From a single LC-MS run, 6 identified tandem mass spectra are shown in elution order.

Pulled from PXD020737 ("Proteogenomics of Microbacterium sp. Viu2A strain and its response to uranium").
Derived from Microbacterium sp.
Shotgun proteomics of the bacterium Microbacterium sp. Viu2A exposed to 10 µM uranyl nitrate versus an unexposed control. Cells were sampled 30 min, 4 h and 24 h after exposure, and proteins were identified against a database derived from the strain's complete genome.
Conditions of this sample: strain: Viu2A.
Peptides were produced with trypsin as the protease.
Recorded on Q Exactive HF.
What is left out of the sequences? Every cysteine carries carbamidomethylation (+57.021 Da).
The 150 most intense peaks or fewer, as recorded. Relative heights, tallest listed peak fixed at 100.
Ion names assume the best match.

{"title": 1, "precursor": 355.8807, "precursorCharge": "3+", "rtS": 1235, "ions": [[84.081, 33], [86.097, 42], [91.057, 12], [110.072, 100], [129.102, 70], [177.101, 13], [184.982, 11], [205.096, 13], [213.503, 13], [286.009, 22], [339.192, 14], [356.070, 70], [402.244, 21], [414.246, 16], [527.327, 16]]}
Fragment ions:
* 402.244 = y3
* 414.246 = b4
* 527.327 = b5
* 86.097 = imm L/I
* 110.072 = imm H
Best candidate: RLSGLHQVR
Conf.: 90%

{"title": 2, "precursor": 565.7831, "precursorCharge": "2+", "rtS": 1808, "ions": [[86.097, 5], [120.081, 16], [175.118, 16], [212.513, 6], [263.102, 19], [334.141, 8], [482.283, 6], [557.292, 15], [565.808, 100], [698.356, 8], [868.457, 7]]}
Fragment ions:
* 175.118 = y1
* 482.283 = y4
* 698.356 = y6
* 868.457 = y8
* 263.102 = b2
* 334.141 = b3
* 120.081 = imm F
Best candidate: FDAVTDHAVR
Conf.: 99%

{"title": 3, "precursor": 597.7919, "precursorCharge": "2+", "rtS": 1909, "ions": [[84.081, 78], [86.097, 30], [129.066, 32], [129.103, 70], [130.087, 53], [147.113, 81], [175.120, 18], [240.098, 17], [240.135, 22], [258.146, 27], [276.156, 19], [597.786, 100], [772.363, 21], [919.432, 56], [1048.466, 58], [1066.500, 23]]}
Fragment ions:
* 147.113 = y1
* 276.156 = y2
* 1066.500 = y9
* 129.066 = b2
* 772.363 = b8
* 919.432 = b9
* 1048.466 = b10
* 129.103 = y1-H2O
* 130.087 = y1-NH3
* 258.146 = y2-H2O
* 84.081 = imm K-NH3
Best candidate: AGDSVRDAFEK
Conf.: 90%

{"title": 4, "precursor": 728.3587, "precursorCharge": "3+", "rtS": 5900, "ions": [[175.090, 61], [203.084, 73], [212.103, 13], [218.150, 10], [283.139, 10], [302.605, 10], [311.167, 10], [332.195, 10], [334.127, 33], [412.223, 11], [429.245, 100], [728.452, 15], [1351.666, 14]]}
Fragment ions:
* 218.150 = y2
* 332.195 = y3
* 429.245 = y4
* 203.084 = b2
* 334.127 = b3
* 412.223 = y4-NH3
* 175.090 = a2
* 212.103 = int PN
* 283.139 = int PNA
Best candidate: AMMAFLVDAYREEQVPNAK
Conf.: 90%

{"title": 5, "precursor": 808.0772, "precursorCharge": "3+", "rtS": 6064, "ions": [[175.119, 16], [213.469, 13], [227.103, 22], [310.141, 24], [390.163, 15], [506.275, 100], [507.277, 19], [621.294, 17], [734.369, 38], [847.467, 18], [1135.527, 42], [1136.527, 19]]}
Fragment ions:
* 175.119 = y1
* 506.275 = y4
* 621.294 = y5
* 734.369 = y6
* 847.467 = y7
* 1135.527 = b12
* 227.103 = int PE
* 507.277 = y4 isotope
* 1136.527 = b12 isotope
Best candidate: VGGPHGPGNTFNPETLLLDPYAR
Conf.: 90%

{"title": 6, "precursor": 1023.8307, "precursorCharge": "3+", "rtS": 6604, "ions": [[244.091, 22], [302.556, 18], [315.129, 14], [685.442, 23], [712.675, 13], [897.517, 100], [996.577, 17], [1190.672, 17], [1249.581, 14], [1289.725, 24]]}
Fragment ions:
* 685.442 = y6
* 897.517 = y8
* 996.577 = y9
* 1190.672 = y11
* 1289.725 = y12
* 244.091 = b3
* 315.129 = b4
Best candidate: DAGADYFLAPAANCDEVVGHVPDGLQVIR
Conf.: 90%